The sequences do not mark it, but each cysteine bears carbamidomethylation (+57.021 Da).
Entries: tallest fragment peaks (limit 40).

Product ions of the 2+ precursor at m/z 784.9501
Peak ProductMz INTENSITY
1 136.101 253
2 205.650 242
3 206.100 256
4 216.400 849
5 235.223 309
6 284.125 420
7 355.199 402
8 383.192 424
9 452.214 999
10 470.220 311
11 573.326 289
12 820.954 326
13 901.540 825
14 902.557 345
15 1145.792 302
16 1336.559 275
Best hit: [-17.0265]-QATVSVVPSASSLVIK
ID confidence: very likely
Modified residues: cyclisation to pyroglutamate on the N-terminus | Molecular formula: C70H121N17O23 | Calculated mass: 1567.8821 Da | Precursor error: +2.2 ppm | Bond coverage: 4 of 15 | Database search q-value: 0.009 | Species: Aspergillus fumigatus | Observed mass: 1567.886 Da | Residues the ladder does not order: Q1-T3, P8-K16
Assigned peaks: b3 284.13; a4 355.20; b4 383.19; b5-18 452.21; b5 470.22; y9 901.54

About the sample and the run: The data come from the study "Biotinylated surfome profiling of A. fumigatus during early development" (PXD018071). In terms of species, the sample is from Aspergillus fumigatus CEA10. Sample details: strain: CEA10; extract: SDS buffer extract. Proteins were cut into peptides with trypsin. Data acquired on Q Exactive HF.